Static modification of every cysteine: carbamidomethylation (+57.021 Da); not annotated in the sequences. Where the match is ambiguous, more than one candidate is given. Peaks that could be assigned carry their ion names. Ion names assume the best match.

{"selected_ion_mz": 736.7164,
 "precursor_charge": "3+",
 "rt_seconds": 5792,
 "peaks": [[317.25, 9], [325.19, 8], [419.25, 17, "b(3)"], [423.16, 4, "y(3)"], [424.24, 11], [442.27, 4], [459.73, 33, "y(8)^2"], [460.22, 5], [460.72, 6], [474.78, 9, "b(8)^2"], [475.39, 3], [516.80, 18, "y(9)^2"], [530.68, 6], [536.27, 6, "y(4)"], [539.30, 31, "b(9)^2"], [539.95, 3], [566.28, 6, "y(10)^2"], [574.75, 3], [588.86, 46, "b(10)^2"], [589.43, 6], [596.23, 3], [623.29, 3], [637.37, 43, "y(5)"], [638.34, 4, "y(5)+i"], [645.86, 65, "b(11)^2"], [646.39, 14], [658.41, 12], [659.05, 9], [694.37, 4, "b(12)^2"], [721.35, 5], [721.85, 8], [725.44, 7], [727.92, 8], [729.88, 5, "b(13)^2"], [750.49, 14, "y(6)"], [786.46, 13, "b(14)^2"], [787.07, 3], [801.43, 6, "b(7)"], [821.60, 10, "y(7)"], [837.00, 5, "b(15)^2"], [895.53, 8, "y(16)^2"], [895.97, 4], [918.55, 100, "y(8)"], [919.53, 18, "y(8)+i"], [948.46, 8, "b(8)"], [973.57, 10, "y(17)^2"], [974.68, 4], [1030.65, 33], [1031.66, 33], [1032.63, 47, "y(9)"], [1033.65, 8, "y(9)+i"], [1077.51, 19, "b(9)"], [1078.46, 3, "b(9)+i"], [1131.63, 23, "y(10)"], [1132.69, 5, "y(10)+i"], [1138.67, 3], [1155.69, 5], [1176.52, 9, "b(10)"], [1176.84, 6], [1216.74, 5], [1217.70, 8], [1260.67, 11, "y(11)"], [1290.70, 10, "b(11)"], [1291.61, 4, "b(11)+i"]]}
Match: YVRPGNNFEVNPAITLFEK (firm, 99%)
Modified residues: none | Theoretical neutral mass: 2207.1375 Da | Bonds covered: 12 of 18 | Source protein: Glutathione peroxidase (AB1Y20_021876, A0AB34JJK8) | Position in protein: 39-57 | Order not fixed by the main ion series: Y1-V2, P4-N7, F17-K19

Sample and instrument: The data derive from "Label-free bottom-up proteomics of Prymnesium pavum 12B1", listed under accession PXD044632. The material is from Prymnesium parvum. Recorded for this sample: strain: 12B1; material: lyophilized cell pellet; extract: tryptic peptides (urea/SDS lysate). Cleavage enzyme: trypsin. The instrument in this experiment was Orbitrap Fusion; ions were fragmented by CID. Fragments were measured at unit resolution, so match them within 0.5 m/z.